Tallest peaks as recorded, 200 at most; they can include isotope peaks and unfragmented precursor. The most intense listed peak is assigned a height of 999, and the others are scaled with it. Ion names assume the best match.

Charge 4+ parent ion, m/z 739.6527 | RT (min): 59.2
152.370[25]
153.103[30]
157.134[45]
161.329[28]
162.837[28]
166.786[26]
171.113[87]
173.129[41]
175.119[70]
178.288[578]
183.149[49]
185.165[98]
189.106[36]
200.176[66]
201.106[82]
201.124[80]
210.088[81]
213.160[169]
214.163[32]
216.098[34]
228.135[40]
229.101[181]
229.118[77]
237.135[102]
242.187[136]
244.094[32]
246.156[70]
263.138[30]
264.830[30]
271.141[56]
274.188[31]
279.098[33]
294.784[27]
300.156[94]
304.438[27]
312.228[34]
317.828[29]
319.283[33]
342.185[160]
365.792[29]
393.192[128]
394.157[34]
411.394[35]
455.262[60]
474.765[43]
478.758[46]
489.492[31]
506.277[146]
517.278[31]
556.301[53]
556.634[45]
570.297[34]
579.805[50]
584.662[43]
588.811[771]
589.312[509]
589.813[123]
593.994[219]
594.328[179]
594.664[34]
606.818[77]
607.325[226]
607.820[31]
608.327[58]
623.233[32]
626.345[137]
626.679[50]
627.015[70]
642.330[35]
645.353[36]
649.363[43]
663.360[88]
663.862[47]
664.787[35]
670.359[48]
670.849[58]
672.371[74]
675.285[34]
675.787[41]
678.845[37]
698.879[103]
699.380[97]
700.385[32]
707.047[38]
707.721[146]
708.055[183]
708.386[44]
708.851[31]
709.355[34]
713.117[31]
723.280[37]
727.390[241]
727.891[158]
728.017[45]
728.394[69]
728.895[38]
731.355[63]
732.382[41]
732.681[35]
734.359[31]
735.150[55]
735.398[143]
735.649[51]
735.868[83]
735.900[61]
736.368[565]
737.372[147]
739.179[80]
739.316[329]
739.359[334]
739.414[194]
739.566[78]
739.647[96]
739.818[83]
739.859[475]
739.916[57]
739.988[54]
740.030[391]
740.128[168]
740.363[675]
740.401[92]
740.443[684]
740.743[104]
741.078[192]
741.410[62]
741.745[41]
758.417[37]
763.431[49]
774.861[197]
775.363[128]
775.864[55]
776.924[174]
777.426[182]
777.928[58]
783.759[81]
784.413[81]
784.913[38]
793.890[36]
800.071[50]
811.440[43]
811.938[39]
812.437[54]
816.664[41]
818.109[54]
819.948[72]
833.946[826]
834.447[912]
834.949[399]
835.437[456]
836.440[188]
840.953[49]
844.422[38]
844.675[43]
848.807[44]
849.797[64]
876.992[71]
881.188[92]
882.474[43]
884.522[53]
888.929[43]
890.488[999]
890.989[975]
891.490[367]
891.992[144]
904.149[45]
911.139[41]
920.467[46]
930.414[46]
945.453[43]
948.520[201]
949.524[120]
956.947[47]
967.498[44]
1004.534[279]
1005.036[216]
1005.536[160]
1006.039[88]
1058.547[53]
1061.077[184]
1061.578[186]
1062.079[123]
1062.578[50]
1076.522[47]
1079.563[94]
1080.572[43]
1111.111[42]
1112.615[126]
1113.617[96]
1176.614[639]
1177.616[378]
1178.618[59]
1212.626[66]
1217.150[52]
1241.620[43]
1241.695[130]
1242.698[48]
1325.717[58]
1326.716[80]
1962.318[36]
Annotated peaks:
y1: 175.119
y2: 246.156
y3: 393.192
y4: 506.277
y5: 607.325
y6: 736.368
y7: 835.437
y8: 948.520
y8^2+: 474.765
y9: 1079.563
y10: 1176.614
y10^2+: 588.811
y11^2+: 645.353
b2: 213.160
b3: 312.228
b10: 1212.626
b10^2+: 606.818
b11: 1325.717
b11^2+: 663.360
b12^2+: 698.879
b13^2+: 727.390
b14^2+: 776.924
b15^2+: 833.946
b15^3+: 556.301
b16^2+: 890.488
b16^3+: 593.994
b17^3+: 626.345
b18^2+: 1004.534
b19^2+: 1061.077
b19^3+: 707.721
b21^3+: 783.759
b24^3+: 904.149
y6-64: 672.371
y8-64: 884.522
y10-64: 1112.615
y10-18^2+: 579.805
b8-17: 967.498
b22-17^2+: 1217.150
a2: 185.165
precursor-18^4+: 735.150
precursor-17^4+: 735.398
precursor^4+: 739.647
PM-28 internal: 201.106
EV-28 internal: 201.124
NI internal: 228.135
PM internal: 229.101
EV internal: 229.118
GVN internal: 271.141
IPM internal: 342.185
PMLVE internal: 570.297
b2 iso1: 214.163
b15^3+ iso1: 556.634
y10^2+ iso1: 589.312
y10^2+ iso2: 589.813
b16^3+ iso1: 594.328
b16^3+ iso2: 594.664
y5 iso1: 608.327
b17^3+ iso1: 626.679
b17^3+ iso2: 627.015
b11^2+ iso1: 663.862
b12^2+ iso1: 699.380
b19^3+ iso1: 708.055
b19^3+ iso2: 708.386
b13^2+ iso1: 727.891
b13^2+ iso2: 728.394
b13^2+ iso3: 728.895
precursor-17^4+ iso1: 735.649
precursor-17^4+ iso2: 735.900
y6 iso1: 737.372
b14^2+ iso1: 777.426
b14^2+ iso2: 777.928
b15^2+ iso1: 834.447
b15^2+ iso2: 834.949
y7 iso1: 836.440
b16^2+ iso1: 890.989
b16^2+ iso2: 891.490
b16^2+ iso3: 891.992
y8 iso1: 949.524
b18^2+ iso1: 1005.036
b18^2+ iso2: 1005.536
b18^2+ iso3: 1006.039
b19^2+ iso1: 1061.578
b19^2+ iso2: 1062.079
b19^2+ iso3: 1062.578
y9 iso1: 1080.572
y10-64 iso1: 1113.617
y10 iso1: 1177.616
y10 iso2: 1178.618
b11 iso1: 1326.716
Peptide call: IVVDKEHYEVIAGVNIPMLVETLM[+15.9949]AR, 0.99
Chemical formula: C132H219N33O39S2; Calculated monoisotopic mass: 2954.5609 Da; Share of listed intensity explained: 63%; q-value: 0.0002; Species: Escherichia coli; Precursor neutral mass: 2954.582 Da; Order taken from the database: I1-V2, D4-V10

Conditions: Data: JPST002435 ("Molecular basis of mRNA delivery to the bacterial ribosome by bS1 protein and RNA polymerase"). Sampled organism(s): Escherichia coli. Sample conditions: fraction: peptide SEC fraction 6. Digestion enzyme: trypsin. MS/MS on Orbitrap Fusion Lumos, fragmentation by HCD.